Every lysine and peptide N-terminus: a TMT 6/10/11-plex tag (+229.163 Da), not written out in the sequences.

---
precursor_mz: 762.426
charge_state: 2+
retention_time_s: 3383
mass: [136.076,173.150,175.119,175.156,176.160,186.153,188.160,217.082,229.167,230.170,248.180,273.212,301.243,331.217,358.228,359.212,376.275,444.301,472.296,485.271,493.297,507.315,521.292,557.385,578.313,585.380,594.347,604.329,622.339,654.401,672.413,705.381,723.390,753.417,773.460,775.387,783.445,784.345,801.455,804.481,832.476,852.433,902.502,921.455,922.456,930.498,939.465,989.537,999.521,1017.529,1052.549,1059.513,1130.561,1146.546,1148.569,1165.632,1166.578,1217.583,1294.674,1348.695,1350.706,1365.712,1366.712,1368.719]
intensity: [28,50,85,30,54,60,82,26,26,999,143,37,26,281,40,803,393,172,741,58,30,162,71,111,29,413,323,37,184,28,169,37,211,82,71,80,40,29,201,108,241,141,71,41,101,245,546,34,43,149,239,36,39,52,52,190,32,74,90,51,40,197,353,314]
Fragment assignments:
mz,ion
230.170,whole tag
359.212,b1
472.296,b2
939.465,y6
585.380,b3
376.275,y1
594.347,y3
331.217,a1
930.498,b6
1052.549,y7
723.390,y4
801.455,b5
1165.632,y8
444.301,a2
672.413,b4
507.315,y2
1017.529,b7
852.433,y5
557.385,a3
753.417,precursor-H2O++
773.460,a5
902.502,a6
1148.569,b8
999.521,b7-H2O
921.455,y6-H2O
783.445,b5-H2O
1130.561,b8-H2O
705.381,y4-H2O
989.537,a7
654.401,b4-H2O
217.082,int(SE)
Proposed peptide: ELISEESMK
Estimated probability: 99%
Modified residues: only the fixed ones; Molecular formula: C60[13C]8H116N12[15N]2O22S; Calculated mass: 1522.8318 Da; Order taken from the database: none

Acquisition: Sample: Drosophila melanogaster. Peptides were produced with trypsin as the protease. Acquired on Orbitrap Fusion with HCD.